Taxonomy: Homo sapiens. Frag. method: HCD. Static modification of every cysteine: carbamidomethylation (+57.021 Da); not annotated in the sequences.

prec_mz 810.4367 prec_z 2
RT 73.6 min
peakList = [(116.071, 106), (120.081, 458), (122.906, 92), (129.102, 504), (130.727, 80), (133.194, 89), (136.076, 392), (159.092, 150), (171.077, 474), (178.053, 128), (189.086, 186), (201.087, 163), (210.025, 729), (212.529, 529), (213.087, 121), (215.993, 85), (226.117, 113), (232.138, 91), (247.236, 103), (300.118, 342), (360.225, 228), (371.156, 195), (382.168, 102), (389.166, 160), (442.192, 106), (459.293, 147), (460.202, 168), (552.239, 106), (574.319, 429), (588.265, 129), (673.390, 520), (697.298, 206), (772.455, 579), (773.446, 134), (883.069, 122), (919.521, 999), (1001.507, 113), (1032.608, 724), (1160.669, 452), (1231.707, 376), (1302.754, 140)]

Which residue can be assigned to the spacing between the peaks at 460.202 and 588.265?
A residue mass of 128.059, that of glutamine (Q), matches the observed gap of 128.063.

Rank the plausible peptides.
1. STEAAQLFVVDVNVK (confidence 99%)

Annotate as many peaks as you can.
y3 360.225, y4 459.293, y5 574.319, y6 673.390, y7 772.455, y8 919.521, y9 1032.608, y10 1160.669, y11 1231.707, y12 1302.754, b2 189.086, b4 389.166, b5 460.202, b6 588.265, y1-H2O 129.102, b2-H2O 171.077, b3-H2O 300.118, b4-H2O 371.156, b5-H2O 442.192, int(EA) 201.087, F immonium 120.081